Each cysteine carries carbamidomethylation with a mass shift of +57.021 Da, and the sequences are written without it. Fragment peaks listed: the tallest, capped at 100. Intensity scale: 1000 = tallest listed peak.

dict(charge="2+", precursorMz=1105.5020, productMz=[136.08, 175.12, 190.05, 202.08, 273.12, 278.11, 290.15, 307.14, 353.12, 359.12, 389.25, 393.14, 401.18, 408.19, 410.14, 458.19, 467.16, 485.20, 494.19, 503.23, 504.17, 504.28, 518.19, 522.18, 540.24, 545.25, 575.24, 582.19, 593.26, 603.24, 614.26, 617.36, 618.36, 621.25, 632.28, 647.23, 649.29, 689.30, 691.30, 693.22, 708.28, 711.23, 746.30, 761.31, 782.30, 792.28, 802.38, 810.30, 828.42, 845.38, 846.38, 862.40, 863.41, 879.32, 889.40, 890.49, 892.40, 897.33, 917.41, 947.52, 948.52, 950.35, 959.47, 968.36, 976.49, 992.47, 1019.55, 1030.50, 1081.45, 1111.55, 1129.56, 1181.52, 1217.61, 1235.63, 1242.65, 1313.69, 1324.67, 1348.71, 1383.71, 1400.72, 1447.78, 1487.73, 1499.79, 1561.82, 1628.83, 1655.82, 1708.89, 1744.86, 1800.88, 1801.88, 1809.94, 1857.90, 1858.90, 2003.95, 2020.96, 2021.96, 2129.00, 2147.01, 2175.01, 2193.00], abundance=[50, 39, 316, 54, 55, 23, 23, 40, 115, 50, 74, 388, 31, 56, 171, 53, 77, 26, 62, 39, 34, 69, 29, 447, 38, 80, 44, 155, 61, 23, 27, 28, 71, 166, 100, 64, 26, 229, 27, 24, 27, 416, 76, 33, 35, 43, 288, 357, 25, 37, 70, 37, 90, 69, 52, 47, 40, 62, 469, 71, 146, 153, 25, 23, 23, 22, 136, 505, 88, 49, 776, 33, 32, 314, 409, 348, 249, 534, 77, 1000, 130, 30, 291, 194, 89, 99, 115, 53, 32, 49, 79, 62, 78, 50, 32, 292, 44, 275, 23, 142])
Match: (+42.01)-M(+15.99)YGGDEVSAIVIDLGSHTCK (confidence 90%)
Mods: acetylation on the N-terminus and oxidation on M1; Calculated monoisotopic mass: 2209.0031 Da; Intensity explained: 60%; Backbone bonds with an ion: 18 of 19; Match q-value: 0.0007; Precursor neutral mass: 2208.989 Da
Peak assignments: 1400.72 (y(13)); 1129.56 (y(10)); 1030.50 (y(9)); 917.41 (y(8)); 711.23 (b(6)); 1242.65 (y(11)); 393.14 (internal YGGD); 810.30 (b(7)); 1313.69 (y(12)); 190.05 (b(1)); 1499.79 (y(14)); 802.38 (y(7)); 689.30 (y(6)); 410.14 (b(3)); 582.19 (b(5)); 950.35 (b(9)-H2O); 353.12 (b(2)); 632.28 (y(5)); 1628.83 (y(15)); 1081.45 (b(10)); 545.25 (y(4)); 1858.90 (y(18) 13C); 467.16 (b(4)); 746.30 (b(7)-CH4SO); 879.32 (b(8)-H2O); 647.23 (b(6)-CH4SO); 897.33 (b(8)); 1857.90 (y(18)); 408.19 (y(3)); 359.12 (internal GGDE); 136.08 (imm. Y); 1111.55 (y(10)-H2O); 1801.88 (y(17) 13C); 792.28 (b(7)-H2O); 307.14 (y(2)); 782.30 (a(7)); 2020.96 (y(19)); 1800.88 (y(17)); 518.19 (b(5)-CH4SO); 693.22 (b(6)-H2O); 278.11 (internal YGG); 968.36 (b(9))

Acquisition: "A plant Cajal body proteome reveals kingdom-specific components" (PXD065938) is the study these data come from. Biological source: Nicotiana benthamiana. Recorded for this sample: material: leaf nuclear fractions and isolated Cajal bodies; extract: fluorescence-activated sorted nuclei and particles, crosslink reversed; method: label-free, Orbitrap Exploris 480, top20 HCD; pooled peak list. Protein digestion was performed with trypsin. Charge deconvolution was applied to those fragments whose charge was readable.